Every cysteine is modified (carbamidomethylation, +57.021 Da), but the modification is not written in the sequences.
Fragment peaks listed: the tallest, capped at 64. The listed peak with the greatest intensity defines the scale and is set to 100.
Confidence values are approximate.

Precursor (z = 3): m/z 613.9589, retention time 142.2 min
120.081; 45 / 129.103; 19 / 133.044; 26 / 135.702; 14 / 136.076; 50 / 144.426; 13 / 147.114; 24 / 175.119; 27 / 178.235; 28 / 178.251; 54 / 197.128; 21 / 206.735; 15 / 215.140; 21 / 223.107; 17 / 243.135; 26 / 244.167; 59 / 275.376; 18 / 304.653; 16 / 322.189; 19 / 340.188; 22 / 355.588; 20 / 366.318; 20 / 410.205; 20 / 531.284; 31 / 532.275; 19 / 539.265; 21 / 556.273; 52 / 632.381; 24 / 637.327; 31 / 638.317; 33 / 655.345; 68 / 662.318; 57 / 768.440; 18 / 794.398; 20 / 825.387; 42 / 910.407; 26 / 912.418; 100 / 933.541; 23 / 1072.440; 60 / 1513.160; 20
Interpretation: QNAIEVICSYMESAPK, 99%
Elemental formula: C78H126N20O27S2; Precursor error: +0.3 ppm; Intensity explained: 59%; Backbone bonds with an ion: 9 of 15; Protein: Importin N-terminal domain-containing protein (imb-3, Q9N5V3); Location: 272-287; Organism: Caenorhabditis elegans; Measured neutral mass: 1838.855 Da; Order not fixed by the main ion series: Q1-E5, E12-A14
Fragment ions: 129.10: y1-H2O, 133.04: immonium C(cam), 136.08: immonium Y, 147.11: y1, 215.14: internal-IE-CO, 243.14: internal-IE, 244.17: y2, 410.21: b4-NH3, 531.28: y5, 556.27: b5, 637.33: b6-H2O, 638.32: b6-NH3, 655.35: b6, 662.32: y6, 768.44: b7, 825.39: y7, 912.42: y8, 1072.44: y9

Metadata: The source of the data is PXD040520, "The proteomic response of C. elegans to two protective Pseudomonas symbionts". Sampled organism(s): Caenorhabditis elegans. Digestion protease: trypsin. The mass spectrometer used was Orbitrap Fusion Lumos, with HCD as the fragmentation method.